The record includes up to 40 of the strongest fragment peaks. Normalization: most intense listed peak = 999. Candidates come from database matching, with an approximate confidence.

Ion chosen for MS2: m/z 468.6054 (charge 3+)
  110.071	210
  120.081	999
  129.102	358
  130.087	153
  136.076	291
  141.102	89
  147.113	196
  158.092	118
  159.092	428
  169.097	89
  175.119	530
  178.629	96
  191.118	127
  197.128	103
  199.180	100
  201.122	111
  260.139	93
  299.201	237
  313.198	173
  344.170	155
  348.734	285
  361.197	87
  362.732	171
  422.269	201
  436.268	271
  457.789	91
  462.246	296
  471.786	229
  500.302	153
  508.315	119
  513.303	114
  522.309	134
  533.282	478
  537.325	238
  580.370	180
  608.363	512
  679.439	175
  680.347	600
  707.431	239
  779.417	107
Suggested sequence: RRALGAVFATWR
P(correct): 99%
Backbone bonds with an ion: 6 of 11
Measured neutral mass: 1402.794 Da
Peak labels: [(120.081, "immonium F"), (158.092, "y1-NH3"), (159.092, "immonium W"), (175.119, "y1"), (313.198, "b6^2+"), (344.170, "y2-NH3"), (361.197, "y2"), (362.732, "b7^2+"), (436.268, "b8^2+"), (462.246, "y3"), (471.786, "b9^2+"), (513.303, "b10-H2O^2+"), (522.309, "b10^2+"), (533.282, "y4"), (537.325, "b5-NH3"), (608.363, "b6-NH3"), (680.347, "y5"), (707.431, "b7-NH3"), (779.417, "y6")]

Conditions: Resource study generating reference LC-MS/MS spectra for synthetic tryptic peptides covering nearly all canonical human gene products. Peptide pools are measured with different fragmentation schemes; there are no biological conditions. Pools of synthetic human tryptic peptides analysed by 1 h LC-MS/MS on an Orbitrap Fusion ETD with multiple fragmentation schemes (three HCD scans, or two ion trap plus two HCD scans). Experimental condition: run type: standard. Fragmentation mode: HCD. No biological sample was used; the peptides were synthesised.